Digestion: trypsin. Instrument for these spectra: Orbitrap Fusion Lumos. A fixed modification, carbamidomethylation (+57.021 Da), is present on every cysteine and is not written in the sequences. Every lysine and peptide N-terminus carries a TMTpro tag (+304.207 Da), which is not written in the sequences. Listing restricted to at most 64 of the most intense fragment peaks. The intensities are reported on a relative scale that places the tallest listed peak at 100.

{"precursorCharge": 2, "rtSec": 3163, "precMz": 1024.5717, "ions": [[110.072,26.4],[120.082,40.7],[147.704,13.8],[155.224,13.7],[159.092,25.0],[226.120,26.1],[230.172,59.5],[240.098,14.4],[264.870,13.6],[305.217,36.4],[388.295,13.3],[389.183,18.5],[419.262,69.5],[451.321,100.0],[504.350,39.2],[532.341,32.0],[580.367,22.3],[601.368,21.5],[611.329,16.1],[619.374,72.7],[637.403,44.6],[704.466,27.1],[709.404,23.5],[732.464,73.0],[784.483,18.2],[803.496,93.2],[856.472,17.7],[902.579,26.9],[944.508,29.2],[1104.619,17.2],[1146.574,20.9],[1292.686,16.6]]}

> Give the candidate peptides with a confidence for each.
NLSLAVSDCFWK (90%)

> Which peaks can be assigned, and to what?
120.082 -> imm F, 159.092 -> imm W, 305.217 -> whole tag, 419.262 -> b1, 451.321 -> y1, 504.350 -> a2, 532.341 -> b2, 601.368 -> b3-H2O, 619.374 -> b3, 637.403 -> y2, 704.466 -> a4, 732.464 -> b4, 784.483 -> y3, 803.496 -> b5, 902.579 -> b6, 944.508 -> y4, 1104.619 -> b8, 1146.574 -> y6

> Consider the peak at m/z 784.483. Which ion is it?
The signal at m/z 784.483 corresponds to y3, namely the last 3 residues (FWK), charge 1+.